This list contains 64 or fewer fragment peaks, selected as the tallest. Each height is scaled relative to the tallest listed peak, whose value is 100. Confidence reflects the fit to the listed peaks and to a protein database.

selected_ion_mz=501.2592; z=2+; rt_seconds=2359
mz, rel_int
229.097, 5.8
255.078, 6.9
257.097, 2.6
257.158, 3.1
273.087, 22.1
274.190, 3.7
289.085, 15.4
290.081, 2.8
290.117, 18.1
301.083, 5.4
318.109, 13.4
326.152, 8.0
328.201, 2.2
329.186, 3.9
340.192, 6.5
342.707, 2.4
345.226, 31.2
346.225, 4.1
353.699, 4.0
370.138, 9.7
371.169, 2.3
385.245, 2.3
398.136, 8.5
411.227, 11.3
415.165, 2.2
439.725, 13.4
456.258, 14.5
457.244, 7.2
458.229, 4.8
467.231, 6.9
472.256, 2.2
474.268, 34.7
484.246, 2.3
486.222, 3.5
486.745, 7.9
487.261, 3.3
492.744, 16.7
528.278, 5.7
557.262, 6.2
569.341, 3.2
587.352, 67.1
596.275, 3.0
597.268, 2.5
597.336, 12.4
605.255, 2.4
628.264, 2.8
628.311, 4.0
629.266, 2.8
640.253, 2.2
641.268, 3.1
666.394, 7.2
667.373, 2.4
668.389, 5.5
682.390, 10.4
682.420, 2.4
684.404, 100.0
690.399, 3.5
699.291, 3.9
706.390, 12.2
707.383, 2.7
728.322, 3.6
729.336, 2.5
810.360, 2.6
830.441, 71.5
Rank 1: GD(-18.01)YPLEAVR (prob. 0.85)
Modifications: dehydration on D2
Chemical formula: C45H68N12O14
Theoretical neutral mass: 1000.4978 Da
Mass error: +6.0 ppm
Cleavages seen: 5 of 8
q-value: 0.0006
Protein: Pyruvate kinase PKM (PKM, P14618)
Position in protein: 368-376
Species: Homo sapiens
Precursor neutral mass: 1000.504 Da
Order taken from the database: G1-Y3, V8-R9
Fragment annotation:
y2-NH3: 257.158
y2: 274.190
a3: 290.117
b3: 318.109
y3-NH3: 328.201
y6++: 342.707
y3: 345.226
int. PLEA: 411.227
b4: 415.165
y4-H2O: 456.258
y4-NH3: 457.244
y4: 474.268
prec-NH3++: 492.744
y5-H2O: 569.341
y5: 587.352
y6-H2O: 666.394
y6-NH3: 667.373
y6: 684.404
b7: 728.322
y7-NH3: 830.441

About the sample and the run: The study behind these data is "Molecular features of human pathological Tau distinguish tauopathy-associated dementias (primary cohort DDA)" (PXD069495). Sampled organism(s): Homo sapiens. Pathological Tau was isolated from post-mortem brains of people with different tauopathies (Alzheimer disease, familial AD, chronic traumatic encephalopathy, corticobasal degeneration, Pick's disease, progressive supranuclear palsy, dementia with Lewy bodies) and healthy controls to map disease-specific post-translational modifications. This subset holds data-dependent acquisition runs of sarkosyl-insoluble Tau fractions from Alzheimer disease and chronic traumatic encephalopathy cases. Conditions of this sample: material: cerebral cortex; clinical group: chronic traumatic encephalopathy; extract: sarkosyl-insoluble fraction. Digested with trypsin. The instrument was timsTOF Pro.